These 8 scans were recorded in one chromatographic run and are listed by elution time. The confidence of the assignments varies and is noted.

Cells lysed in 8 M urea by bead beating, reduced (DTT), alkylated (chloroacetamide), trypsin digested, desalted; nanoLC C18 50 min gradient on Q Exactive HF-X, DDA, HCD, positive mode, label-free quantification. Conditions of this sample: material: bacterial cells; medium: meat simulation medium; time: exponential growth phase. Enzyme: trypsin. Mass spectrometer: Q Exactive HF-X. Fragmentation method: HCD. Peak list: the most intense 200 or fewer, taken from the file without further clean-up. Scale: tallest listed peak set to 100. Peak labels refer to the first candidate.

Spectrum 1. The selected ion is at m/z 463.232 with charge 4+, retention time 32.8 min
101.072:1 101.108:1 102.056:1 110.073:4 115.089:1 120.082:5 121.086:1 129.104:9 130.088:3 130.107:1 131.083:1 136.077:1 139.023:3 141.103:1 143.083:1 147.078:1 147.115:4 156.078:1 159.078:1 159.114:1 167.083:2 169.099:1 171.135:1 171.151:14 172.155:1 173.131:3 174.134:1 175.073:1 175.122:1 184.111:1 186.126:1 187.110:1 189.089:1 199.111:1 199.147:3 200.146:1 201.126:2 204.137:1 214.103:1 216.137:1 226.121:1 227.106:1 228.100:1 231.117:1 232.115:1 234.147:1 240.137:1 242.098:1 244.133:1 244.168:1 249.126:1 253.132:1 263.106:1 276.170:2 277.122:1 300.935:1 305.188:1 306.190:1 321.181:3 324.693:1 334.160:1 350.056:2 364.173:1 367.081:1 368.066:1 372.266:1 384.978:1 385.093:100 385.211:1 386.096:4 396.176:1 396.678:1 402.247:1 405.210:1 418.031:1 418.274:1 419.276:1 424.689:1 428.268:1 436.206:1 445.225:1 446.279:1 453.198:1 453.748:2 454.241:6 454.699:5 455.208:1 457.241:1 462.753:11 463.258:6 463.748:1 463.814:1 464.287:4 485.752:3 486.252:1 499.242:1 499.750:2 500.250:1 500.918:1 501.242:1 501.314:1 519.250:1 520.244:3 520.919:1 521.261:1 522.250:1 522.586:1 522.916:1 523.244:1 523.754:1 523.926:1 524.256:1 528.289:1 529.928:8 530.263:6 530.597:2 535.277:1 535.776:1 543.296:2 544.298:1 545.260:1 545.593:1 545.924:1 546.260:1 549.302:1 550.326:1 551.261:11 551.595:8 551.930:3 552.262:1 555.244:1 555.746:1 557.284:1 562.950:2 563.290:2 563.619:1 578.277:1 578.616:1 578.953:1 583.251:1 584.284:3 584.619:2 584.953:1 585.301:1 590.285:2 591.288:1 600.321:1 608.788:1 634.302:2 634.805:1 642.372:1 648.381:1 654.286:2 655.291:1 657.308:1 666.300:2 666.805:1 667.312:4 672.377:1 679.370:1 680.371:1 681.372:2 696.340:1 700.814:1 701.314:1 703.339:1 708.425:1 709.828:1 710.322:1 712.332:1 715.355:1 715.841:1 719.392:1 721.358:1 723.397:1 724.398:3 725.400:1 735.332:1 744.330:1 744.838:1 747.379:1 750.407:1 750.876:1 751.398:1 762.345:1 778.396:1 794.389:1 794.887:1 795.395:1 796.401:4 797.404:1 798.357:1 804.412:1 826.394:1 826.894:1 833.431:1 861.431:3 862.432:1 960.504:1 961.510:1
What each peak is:
imm(K): 101.108
imm(H): 110.073
imm(F): 120.082
imm(F) isotope: 121.086
y1-H2O: 129.104
y1-NH3: 130.088
y1-H2O isotope: 130.107
y1: 147.115
a2: 171.151
a2 isotope: 172.155
b2: 199.147
y2-H2O: 216.137
y2: 234.147
y3: 321.181
y7 2+: 396.176
y7 2+ isotope: 396.678
y8 2+: 424.689
SALR internal: 428.268
y4: 436.206
y9 2+: 453.198
y5-CH4SO: 519.250
y15 3+: 522.250
y15 3+ isotope: 522.586
y15 3+ 2nd isotope: 522.916
y11-CH4SO 2+: 523.244
y16 3+: 551.261
y16 3+ isotope: 551.595
y16 3+ 2nd isotope: 551.930
y16 3+ 3rd isotope: 552.262
y11 2+: 555.244
y11 2+ isotope: 555.746
y5: 583.251
y17 3+: 584.284
y17 3+ isotope: 584.619
y17 3+ 2nd isotope: 584.953
y6-CH4SO: 590.285
y6-CH4SO isotope: 591.288
y6: 654.286
y6 isotope: 655.291
y16-CH4SO 2+: 794.389
y16-CH4SO 2+ isotope: 794.887
y16 2+: 826.394
y16 2+ isotope: 826.894
First choice: VVSALRN(deam)GFGGHAM(ox)DSSK
Confidence: probable
Chemical formula: C77H124N24O27S
Share of listed intensity explained: 26%
Taxon: Leuconostoc gelidum
Stretches of unproven order: A4-N7, G8-F9

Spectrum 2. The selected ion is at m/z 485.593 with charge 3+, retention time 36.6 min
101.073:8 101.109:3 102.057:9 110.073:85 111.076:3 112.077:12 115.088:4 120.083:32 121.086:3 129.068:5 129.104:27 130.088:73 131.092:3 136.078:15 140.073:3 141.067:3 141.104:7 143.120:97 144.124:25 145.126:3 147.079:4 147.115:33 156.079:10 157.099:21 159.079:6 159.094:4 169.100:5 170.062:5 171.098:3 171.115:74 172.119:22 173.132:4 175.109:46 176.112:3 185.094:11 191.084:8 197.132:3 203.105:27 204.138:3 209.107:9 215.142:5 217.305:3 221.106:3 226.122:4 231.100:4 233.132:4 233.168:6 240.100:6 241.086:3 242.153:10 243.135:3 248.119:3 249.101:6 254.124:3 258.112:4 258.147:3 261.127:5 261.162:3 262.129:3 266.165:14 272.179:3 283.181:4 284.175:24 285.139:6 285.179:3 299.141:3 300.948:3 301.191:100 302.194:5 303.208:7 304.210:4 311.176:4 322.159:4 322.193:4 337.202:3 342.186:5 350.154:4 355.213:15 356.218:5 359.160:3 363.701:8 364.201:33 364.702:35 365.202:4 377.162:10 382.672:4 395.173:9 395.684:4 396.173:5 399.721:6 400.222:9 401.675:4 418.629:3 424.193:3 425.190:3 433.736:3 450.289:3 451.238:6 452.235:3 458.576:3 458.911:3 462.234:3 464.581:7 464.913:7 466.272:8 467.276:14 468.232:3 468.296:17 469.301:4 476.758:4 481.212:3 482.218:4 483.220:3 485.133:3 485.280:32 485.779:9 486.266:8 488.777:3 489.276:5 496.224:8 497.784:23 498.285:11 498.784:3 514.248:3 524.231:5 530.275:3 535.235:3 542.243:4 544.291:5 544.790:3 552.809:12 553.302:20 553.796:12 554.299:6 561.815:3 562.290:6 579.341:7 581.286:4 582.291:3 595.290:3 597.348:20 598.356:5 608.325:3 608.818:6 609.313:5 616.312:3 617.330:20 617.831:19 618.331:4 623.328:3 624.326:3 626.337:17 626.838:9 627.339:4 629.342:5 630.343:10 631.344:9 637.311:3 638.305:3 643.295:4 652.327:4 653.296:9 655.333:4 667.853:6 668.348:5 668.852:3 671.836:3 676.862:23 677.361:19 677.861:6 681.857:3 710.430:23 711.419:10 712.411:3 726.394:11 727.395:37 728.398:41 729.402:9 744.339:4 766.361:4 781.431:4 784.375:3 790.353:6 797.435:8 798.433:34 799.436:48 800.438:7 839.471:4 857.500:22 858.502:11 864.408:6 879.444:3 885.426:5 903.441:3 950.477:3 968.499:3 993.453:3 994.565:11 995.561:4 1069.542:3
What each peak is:
imm(Q): 101.073
imm(K): 101.109
imm(E): 102.057
imm(H): 110.073
imm(H) isotope: 111.076
imm(F): 120.083
imm(F) isotope: 121.086
y1-H2O: 129.104
y1-NH3: 130.088
y1-NH3 isotope: 131.092
y1: 147.115
a2: 175.109
a2 isotope: 176.112
b2-H2O: 185.094
b2: 203.105
y2-H2O: 266.165
y2: 284.175
y2 isotope: 285.179
b5 2+: 299.141
IAH internal: 322.193
y3-H2O: 337.202
y3: 355.213
y3 isotope: 356.218
TEQ internal: 359.160
EQH-H2O internal: 377.162
EQH internal: 395.173
EQH internal isotope: 396.173
y4-H2O: 450.289
EIAH internal: 451.238
y4: 468.296
y4 isotope: 469.301
y8-H2O 2+: 488.777
y8-NH3 2+: 489.276
TEQH internal: 496.224
y8 2+: 497.784
y8 2+ isotope: 498.285
y8 2+ 2nd isotope: 498.784
EQHF internal: 542.243
y9-H2O 2+: 552.809
y9-NH3 2+: 553.302
y9 2+: 561.815
y5: 597.348
y5 isotope: 598.356
y10-H2O 2+: 617.330
y10-H2O 2+ isotope: 617.831
y10-H2O 2+ 2nd isotope: 618.331
y10 2+: 626.337
y10 2+ isotope: 626.838
y10 2+ 2nd isotope: 627.339
y11-H2O 2+: 667.853
y11-H2O 2+ isotope: 668.348
y11-H2O 2+ 2nd isotope: 668.852
y11 2+: 676.862
y11 2+ isotope: 677.361
y11 2+ 2nd isotope: 677.861
y6: 710.430
b6: 744.339
y7: 857.500
y7 isotope: 858.502
y8: 994.565
y8 isotope: 995.561
First choice: TTEQHFLEIAHK at M+1
Confidence: confident
Chemical formula: C65H100N18O20
Share of listed intensity explained: 40%
Taxon: Leuconostoc gelidum
Stretches of unproven order: none

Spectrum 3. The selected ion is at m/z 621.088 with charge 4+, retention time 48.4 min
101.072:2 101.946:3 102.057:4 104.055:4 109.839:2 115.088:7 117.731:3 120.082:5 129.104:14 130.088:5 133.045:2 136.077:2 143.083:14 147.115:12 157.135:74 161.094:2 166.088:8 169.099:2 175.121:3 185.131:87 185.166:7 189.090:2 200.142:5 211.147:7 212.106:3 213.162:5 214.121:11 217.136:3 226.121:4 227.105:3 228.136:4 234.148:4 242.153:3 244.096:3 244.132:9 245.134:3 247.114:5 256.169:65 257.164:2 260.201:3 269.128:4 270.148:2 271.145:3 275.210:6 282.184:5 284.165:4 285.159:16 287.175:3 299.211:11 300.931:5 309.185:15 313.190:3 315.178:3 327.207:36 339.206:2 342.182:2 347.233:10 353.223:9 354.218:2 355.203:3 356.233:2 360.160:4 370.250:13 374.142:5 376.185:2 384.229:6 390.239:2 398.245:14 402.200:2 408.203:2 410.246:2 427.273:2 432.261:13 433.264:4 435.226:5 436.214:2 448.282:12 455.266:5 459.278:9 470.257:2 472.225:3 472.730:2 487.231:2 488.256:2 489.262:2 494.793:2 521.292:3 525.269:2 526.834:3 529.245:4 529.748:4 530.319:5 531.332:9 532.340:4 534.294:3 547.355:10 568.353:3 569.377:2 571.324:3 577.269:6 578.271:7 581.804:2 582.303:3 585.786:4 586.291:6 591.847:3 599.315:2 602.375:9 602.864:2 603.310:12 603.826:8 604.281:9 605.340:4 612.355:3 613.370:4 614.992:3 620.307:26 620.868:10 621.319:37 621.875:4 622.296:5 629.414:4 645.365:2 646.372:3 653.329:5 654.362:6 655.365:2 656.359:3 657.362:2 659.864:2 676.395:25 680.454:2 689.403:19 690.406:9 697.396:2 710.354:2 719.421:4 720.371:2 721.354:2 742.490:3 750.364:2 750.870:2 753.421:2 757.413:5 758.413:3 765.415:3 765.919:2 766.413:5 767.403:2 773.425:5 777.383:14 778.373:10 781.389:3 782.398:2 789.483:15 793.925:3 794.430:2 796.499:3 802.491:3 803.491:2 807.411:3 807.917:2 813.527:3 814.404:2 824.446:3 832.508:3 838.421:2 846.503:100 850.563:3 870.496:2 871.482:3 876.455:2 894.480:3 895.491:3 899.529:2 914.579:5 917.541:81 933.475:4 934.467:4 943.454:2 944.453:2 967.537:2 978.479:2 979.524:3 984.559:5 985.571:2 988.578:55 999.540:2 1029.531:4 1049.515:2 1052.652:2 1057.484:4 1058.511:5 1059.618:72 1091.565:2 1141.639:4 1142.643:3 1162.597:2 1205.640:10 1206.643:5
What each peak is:
imm(Q): 101.072
imm(E): 102.057
imm(M): 104.055
y1-H2O: 129.104
y1-NH3: 130.088
y1: 147.115
a2: 157.135
b2: 185.131
y2: 275.210
y3: 390.239
b11 2+: 581.804
b11 2+ isotope: 582.303
b6: 653.329
y11 2+: 659.864
y6: 719.421
y13 2+: 765.415
y13 2+ isotope: 765.919
b7: 766.413
y14 2+: 793.925
y14 2+ isotope: 794.430
y7: 832.508
b8-H2O: 876.455
b8: 894.480
b9-H2O: 933.475
y8: 979.524
y9-NH3: 1091.565
y10-CH4SO: 1141.639
y10-CH4SO isotope: 1142.643
b11: 1162.597
y10: 1205.640
y10 isotope: 1206.643
First choice: IATTHEIQGPNLPEM(ox)LVVMDKK at M+1
Confidence: possible

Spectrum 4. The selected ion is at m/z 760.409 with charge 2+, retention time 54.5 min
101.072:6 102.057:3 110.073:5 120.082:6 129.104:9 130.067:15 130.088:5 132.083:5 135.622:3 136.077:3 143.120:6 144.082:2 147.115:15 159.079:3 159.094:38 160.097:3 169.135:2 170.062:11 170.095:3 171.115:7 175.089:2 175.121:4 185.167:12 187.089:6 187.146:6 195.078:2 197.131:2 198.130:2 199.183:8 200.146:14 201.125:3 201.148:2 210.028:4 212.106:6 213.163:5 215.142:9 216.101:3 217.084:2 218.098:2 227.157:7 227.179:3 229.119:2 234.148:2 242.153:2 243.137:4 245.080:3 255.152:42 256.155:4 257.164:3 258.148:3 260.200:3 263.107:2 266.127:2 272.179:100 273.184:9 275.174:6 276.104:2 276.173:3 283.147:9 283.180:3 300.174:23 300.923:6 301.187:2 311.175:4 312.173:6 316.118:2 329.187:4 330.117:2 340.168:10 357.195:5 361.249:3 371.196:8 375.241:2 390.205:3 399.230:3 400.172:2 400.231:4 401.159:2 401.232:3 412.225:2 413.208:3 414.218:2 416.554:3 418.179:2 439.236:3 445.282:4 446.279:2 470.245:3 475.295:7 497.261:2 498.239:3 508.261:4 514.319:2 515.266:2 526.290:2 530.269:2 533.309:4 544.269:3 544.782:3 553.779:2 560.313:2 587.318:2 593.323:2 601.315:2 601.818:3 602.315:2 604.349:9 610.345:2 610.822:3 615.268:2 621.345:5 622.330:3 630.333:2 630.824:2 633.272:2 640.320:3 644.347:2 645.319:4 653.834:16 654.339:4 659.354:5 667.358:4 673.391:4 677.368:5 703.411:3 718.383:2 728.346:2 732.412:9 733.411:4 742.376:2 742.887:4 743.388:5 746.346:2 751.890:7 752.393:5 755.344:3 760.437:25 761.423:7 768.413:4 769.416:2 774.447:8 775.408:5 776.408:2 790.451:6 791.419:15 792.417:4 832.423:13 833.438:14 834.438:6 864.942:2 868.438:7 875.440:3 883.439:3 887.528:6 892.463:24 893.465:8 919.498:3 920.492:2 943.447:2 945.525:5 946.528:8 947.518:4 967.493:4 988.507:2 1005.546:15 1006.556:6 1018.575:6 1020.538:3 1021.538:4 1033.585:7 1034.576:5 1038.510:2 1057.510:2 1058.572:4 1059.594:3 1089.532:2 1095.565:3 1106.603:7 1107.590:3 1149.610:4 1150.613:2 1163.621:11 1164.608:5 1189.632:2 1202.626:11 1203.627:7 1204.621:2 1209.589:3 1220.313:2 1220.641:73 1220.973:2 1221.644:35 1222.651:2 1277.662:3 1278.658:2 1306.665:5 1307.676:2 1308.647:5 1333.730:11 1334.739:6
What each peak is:
y1-H2O: 129.104
y1-NH3: 130.088
LG-CO internal: 143.120
y1: 147.115
GT internal: 159.079
imm(W): 159.094
imm(W) isotope: 160.097
LG internal: 171.115
TL-CO internal: 187.146
TL-H2O internal: 197.131
TL internal: 215.142
TN internal: 216.101
y2: 260.200
a2: 272.179
a2 isotope: 273.184
b2: 300.174
LTN-H2O internal: 311.175
LTN internal: 329.187
b3: 357.195
y3: 361.249
b4: 414.218
TNW(ox) internal: 418.179
y4: 475.295
b5-H2O: 497.261
b5: 515.266
y11-H2O 2+: 601.818
y11-H2O 2+ isotope: 602.315
b6-H2O: 610.345
y11 2+: 610.822
y5-H2O: 659.354
y12 2+: 667.358
y5: 677.368
precursor-NH3 2+: 751.890
precursor-NH3 2+ isotope: 752.393
y6: 791.419
y6 isotope: 792.417
y7-NH3: 875.440
y7: 892.463
y7 isotope: 893.465
y8: 1005.546
y8 isotope: 1006.556
y9: 1106.603
y10: 1163.621
y11-H2O: 1202.626
y11-H2O isotope: 1203.627
y11-H2O 2nd isotope: 1204.621
y11: 1220.641
y11 isotope: 1221.644
y11 2nd isotope: 1222.651
y12: 1333.730
y12 isotope: 1334.739
First choice: WLGGTLTNW(ox)NTIK
Confidence: probable
Chemical formula: C70H106N18O20
Share of listed intensity explained: 46%
Stretches of unproven order: none

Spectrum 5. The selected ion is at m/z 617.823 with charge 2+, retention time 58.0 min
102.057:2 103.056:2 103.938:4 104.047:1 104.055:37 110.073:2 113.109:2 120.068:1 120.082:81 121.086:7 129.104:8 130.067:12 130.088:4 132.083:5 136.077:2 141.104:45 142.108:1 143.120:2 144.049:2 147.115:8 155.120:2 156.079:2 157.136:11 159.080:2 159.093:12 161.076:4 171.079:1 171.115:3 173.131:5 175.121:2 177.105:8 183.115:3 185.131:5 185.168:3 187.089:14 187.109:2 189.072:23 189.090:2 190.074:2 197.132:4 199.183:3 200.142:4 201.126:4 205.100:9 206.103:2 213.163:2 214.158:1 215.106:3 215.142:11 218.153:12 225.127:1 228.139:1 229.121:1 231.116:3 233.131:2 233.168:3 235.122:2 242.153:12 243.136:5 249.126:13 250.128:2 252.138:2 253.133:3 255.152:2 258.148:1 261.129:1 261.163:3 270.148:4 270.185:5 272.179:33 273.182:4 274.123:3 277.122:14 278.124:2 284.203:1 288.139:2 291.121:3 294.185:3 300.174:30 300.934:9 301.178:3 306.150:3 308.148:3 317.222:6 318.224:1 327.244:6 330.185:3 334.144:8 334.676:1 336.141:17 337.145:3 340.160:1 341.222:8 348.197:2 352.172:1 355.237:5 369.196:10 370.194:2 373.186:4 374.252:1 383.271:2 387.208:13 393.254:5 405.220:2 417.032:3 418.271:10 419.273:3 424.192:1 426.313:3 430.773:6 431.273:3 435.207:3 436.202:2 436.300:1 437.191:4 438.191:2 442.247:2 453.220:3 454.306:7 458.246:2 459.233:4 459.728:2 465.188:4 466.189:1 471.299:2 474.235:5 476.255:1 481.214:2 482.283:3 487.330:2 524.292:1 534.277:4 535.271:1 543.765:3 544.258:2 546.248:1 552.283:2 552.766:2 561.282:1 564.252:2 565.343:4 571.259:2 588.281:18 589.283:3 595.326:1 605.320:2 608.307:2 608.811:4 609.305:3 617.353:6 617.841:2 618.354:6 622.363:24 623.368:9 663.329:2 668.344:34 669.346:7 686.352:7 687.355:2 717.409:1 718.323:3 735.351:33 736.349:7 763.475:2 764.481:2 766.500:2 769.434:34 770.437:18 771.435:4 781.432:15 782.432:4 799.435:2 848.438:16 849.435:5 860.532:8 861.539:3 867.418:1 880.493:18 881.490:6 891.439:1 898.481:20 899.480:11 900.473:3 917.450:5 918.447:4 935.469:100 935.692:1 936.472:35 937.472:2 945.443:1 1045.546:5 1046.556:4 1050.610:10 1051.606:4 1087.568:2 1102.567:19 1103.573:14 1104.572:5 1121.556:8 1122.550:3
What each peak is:
imm(F): 120.082
imm(F) isotope: 121.086
imm(W): 159.093
y1: 175.121
a2: 272.179
a2 isotope: 273.182
b2: 300.174
b2 isotope: 301.178
SLF-H2O internal: 330.185
SLF internal: 348.197
b3-H2O: 369.196
y3: 373.186
b3: 387.208
y8-H2O 2+: 459.233
y8-NH3 2+: 459.728
y4: 474.235
LFNT internal: 476.255
b4-H2O: 482.283
WSLF internal: 534.277
y9-NH3 2+: 552.766
y9 2+: 561.282
y5-NH3: 571.259
y5: 588.281
y5 isotope: 589.283
precursor-H2O 2+: 608.811
precursor-NH3 2+: 609.305
y6-NH3: 718.323
y6: 735.351
y6 isotope: 736.349
y7: 848.438
y7 isotope: 849.435
y8-H2O: 917.450
y8-H2O isotope: 918.447
y8: 935.469
y8 isotope: 936.472
y8 2nd isotope: 937.472
y9: 1121.556
y9 isotope: 1122.550
First choice: LWSLFNTTN(-nh3)R
Confidence: likely

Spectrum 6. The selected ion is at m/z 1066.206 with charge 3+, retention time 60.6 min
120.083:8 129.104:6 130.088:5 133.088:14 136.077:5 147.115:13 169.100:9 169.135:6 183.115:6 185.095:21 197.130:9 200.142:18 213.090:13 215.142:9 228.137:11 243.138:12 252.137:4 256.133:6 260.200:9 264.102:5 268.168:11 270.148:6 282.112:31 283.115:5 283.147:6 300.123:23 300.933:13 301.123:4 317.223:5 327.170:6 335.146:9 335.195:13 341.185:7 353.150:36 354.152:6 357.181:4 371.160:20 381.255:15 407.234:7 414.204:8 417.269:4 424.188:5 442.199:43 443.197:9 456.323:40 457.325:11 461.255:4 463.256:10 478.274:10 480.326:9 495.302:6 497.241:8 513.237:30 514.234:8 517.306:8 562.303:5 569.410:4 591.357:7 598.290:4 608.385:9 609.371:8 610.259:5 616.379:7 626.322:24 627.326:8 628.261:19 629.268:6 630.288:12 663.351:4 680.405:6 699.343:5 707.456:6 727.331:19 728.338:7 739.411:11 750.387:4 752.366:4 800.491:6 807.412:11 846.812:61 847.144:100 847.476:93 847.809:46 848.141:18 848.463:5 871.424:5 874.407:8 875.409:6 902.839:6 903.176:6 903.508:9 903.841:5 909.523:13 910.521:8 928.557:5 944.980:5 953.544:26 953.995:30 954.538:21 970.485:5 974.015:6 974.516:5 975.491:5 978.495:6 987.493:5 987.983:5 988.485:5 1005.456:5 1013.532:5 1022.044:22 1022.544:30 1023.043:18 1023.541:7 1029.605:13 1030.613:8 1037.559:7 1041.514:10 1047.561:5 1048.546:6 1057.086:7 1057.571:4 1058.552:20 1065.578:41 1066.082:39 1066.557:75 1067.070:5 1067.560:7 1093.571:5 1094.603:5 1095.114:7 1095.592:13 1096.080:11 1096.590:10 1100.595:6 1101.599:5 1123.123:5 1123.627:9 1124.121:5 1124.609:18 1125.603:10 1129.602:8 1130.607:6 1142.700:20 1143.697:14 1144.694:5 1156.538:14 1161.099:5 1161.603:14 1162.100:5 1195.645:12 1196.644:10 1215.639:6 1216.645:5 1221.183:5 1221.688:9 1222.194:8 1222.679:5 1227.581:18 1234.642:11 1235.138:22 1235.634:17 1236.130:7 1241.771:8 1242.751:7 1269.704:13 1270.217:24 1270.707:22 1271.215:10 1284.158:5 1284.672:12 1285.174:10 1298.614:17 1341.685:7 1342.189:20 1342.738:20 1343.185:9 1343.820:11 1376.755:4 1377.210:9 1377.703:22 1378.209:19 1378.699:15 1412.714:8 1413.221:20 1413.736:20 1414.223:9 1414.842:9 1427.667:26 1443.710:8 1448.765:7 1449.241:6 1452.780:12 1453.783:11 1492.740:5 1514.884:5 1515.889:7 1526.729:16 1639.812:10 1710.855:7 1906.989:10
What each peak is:
imm(F): 120.083
y1-H2O: 129.104
y1-NH3: 130.088
imm(Y): 136.077
y1: 147.115
a2: 185.095
b2: 213.090
PSA internal: 256.133
b3-H2O: 282.112
b3-H2O isotope: 283.115
b3: 300.123
b3 isotope: 301.123
PSAA internal: 327.170
y3: 335.195
b4-H2O: 353.150
b4-H2O isotope: 354.152
DQI internal: 357.181
b4: 371.160
a5: 414.204
b5-H2O: 424.188
b5: 442.199
y4: 463.256
b6: 513.237
b7-H2O: 610.259
y5: 626.322
y5 isotope: 627.326
b7: 628.261
b7 isotope: 629.268
a8: 699.343
b8: 727.331
b8 isotope: 728.338
y6: 739.411
b9: 874.407
b9 isotope: 875.409
y8: 909.523
y8 isotope: 910.521
b10: 1005.456
y19-NH3 2+: 1013.532
y19 2+: 1022.044
y19 2+ isotope: 1022.544
y19 2+ 2nd isotope: 1023.043
y19 2+ 3rd isotope: 1023.541
y9: 1037.559
y20 2+: 1095.592
y10: 1124.609
y10 isotope: 1125.603
y21 2+: 1161.099
y21 2+ isotope: 1161.603
y21 2+ 2nd isotope: 1162.100
y11: 1195.645
y11 isotope: 1196.644
y22 2+: 1234.642
y22 2+ isotope: 1235.138
y22 2+ 2nd isotope: 1235.634
y22 2+ 3rd isotope: 1236.130
y23 2+: 1284.158
y24 2+: 1341.685
y24 2+ isotope: 1342.189
y25 2+: 1377.210
y25 2+ isotope: 1377.703
y25 2+ 2nd isotope: 1378.209
y26 2+: 1412.714
y26 2+ isotope: 1413.221
y14: 1452.780
y14 isotope: 1453.783
First choice: DPSAAADVFMFPHDQIGSLASQGLIYQSTK at M+2
Confidence: confident
Chemical formula: C142H216N36O46S
Share of listed intensity explained: 34%
Taxon: Leuconostoc gasicomitatum
Stretches of unproven order: D1-P2, P12-I16, G17-L19, G23-L24, S28-T29

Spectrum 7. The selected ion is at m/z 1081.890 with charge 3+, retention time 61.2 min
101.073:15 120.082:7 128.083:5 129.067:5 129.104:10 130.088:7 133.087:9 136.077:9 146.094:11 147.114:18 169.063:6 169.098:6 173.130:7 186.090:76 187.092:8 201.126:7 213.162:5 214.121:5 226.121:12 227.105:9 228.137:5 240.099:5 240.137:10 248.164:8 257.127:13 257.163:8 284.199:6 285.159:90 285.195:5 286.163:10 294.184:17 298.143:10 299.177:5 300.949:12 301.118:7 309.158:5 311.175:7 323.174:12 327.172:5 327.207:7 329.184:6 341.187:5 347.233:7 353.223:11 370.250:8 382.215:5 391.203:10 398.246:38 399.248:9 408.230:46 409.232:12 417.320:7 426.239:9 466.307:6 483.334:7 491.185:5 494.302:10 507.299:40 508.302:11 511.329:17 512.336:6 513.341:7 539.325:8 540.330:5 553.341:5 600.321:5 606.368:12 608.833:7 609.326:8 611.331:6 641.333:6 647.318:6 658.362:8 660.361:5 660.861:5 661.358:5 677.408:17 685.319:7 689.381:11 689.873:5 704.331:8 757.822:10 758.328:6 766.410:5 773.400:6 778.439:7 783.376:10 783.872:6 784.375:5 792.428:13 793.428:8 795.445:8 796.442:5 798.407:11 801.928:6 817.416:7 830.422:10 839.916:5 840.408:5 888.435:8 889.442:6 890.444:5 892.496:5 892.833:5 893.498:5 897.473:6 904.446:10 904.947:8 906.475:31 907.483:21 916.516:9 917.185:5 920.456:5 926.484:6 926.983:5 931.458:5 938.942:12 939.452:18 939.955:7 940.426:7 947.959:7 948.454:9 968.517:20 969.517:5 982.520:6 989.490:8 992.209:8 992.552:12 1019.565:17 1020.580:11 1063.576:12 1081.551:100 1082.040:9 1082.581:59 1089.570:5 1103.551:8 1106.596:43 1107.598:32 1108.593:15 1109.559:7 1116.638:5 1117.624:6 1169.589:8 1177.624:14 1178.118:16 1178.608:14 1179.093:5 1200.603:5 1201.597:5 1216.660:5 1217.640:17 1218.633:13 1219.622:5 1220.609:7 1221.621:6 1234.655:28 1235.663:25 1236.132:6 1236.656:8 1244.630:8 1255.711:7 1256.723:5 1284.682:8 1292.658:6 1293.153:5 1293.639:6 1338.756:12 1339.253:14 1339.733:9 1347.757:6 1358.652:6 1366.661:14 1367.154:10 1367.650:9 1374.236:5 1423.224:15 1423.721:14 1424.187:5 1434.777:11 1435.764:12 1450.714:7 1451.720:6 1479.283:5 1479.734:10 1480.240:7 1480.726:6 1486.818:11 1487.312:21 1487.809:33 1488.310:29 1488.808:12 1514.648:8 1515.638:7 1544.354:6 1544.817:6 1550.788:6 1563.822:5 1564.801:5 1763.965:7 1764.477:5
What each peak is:
imm(Q): 101.073
imm(F): 120.082
y1-H2O: 129.104
y1-NH3: 130.088
y1: 147.114
b2-NH3: 169.063
SI-CO internal: 173.130
b2: 186.090
b2 isotope: 187.092
SI internal: 201.126
VL internal: 213.162
NV internal: 214.121
LN internal: 228.137
a3: 257.163
b3: 285.159
b3 isotope: 286.163
y2: 294.184
NDA internal: 301.118
SIQ-H2O internal: 311.175
NVL internal: 327.207
SIQ internal: 329.184
a4: 370.250
y3-NH3: 391.203
b4: 398.246
b4 isotope: 399.248
y3: 408.230
y3 isotope: 409.232
a5: 483.334
LM(ox)DD internal: 491.185
b5-NH3: 494.302
y4: 507.299
y4 isotope: 508.302
b5: 511.329
b5 isotope: 512.336
b5 2nd isotope: 513.341
y5: 606.368
y11-H2O 2+: 608.833
y11-NH3 2+: 609.326
b6-NH3: 641.333
b6: 658.362
y6: 677.408
b7: 773.400
b14 2+: 783.376
b14 2+ isotope: 783.872
b14 2+ 2nd isotope: 784.375
y7: 792.428
y7 isotope: 793.428
b15 2+: 839.916
b8: 888.435
b8 isotope: 889.442
b8 2nd isotope: 890.444
b16 2+: 904.446
b16 2+ isotope: 904.947
y8: 906.475
y8 isotope: 907.483
b17-H2O 2+: 938.942
b17-NH3 2+: 939.452
b17-NH3 2+ isotope: 939.955
b17 2+: 947.959
b17 2+ isotope: 948.454
y9: 1019.565
y10-NH3: 1089.570
y10: 1106.596
y10 isotope: 1107.598
y10 2nd isotope: 1108.593
y21 2+: 1177.624
y21 2+ isotope: 1178.118
y11-H2O: 1216.660
y11-NH3: 1217.640
y11-NH3 isotope: 1218.633
y11: 1234.655
y11 isotope: 1235.663
y11 2nd isotope: 1236.656
y23 2+: 1292.658
y23 2+ isotope: 1293.153
y12: 1347.757
y13: 1434.777
b13: 1450.714
b13 isotope: 1451.720
y14: 1563.822
First choice: ANVLLM(ox)DDPTNHLDLESIQSLNDAVVNFK at M+2
Confidence: confident
Chemical formula: C140H225N37O49S
Share of listed intensity explained: 49%
Stretches of unproven order: A1-N2, P9-L13

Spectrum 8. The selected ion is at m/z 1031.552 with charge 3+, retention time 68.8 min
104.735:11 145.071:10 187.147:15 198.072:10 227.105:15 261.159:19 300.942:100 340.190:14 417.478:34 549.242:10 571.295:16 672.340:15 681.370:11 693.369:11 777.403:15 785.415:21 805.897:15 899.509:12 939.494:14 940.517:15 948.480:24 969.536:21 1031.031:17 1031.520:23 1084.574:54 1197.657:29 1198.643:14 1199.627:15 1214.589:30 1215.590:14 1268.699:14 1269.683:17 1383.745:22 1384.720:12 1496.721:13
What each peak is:
a2: 187.147
PE internal: 227.105
y2: 261.159
PEL internal: 340.190
y4: 571.295
y5: 672.340
b15 2+: 777.403
y6: 785.415
b16 2+: 805.897
y17 2+: 939.494
y8: 969.536
y9: 1084.574
y10: 1197.657
b12: 1214.589
b12 isotope: 1215.590
y11: 1268.699
First choice: ITSQGITAHSSMPELGVNAIDALLTFYNK at M+1
Confidence: likely
Competing matches: ITSQGITAHSSMPELGVN(deam)AIDALLTFYNK - unlikely